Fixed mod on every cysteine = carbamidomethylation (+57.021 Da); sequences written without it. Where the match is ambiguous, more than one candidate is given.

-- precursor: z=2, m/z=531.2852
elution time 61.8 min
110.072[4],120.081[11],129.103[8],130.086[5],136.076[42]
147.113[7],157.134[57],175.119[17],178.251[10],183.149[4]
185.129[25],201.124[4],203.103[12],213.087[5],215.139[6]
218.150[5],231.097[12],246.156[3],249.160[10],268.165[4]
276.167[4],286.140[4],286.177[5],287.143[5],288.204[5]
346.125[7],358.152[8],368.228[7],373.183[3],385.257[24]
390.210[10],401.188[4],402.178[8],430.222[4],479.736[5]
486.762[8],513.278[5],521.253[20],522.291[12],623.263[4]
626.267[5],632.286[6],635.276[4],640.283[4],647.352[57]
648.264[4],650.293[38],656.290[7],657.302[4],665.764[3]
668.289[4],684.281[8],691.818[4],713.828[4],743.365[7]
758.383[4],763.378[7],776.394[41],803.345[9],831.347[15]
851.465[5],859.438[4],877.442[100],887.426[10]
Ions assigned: 120.081: Imm-F, 157.134: a2, 175.119: y1, 185.129: b2, 203.103: int(TE-CO), 213.087: int(TE-H2O), 215.139: int(LT), 231.097: int(TE), 268.165: b3-H2O, 286.177: b3, 288.204: y2, 346.125: int(TED), 368.228: y3-NH3, 385.257: y3, 430.222: y7-H2O(2+), 486.762: y8-H2O(2+), 647.352: y5, 758.383: y6-H2O, 776.394: y6, 859.438: y7-H2O, 877.442: y7
Leading candidate: ALTEDFPLR
Reliability: very high
PTMs: none
Mass error: +0.5 ppm
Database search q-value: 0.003
Order not fixed by the main ion series: A1-L2, D5-F6

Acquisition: The sample analysed here came from Moorella thermoacetica ATCC 39073. The sample: strain: ATCC 39073. The digestion used trypsin. Mass spectrometer Orbitrap Fusion Lumos, fragmentation HCD.